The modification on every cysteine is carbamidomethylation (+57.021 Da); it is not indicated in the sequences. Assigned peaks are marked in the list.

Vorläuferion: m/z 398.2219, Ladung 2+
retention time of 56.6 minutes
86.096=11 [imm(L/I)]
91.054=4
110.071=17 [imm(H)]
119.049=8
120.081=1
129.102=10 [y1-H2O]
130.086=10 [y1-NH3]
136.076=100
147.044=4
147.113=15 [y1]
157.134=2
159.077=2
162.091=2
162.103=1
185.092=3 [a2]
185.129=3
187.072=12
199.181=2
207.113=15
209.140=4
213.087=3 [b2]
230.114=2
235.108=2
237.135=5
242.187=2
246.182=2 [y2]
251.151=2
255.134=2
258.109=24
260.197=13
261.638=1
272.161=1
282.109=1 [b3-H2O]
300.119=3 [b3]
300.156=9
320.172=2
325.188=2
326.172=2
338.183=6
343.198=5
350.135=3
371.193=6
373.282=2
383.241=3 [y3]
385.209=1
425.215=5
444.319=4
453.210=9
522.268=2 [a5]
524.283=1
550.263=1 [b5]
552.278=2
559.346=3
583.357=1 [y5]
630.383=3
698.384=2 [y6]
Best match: PDSLHVK 0.85
Modified residues: none
Error: +0.7 ppm
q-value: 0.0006
Source protein: Large ribosomal subunit protein uL24 (rplX, Q8RIG6)
Location: 10-16
Measured neutral mass: 794.429 Da
Termini: one end was not made by the enzyme
Stretches of unproven order: none

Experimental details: Sampled organism(s): Fusobacterium nucleatum subsp. nucleatum ATCC 23726. Experimental condition: strain: ATCC 23726; material: cells; genome: NZ_CP028109.1. Digestion was done with trypsin. Spectra were recorded on Orbitrap Fusion using HCD fragmentation.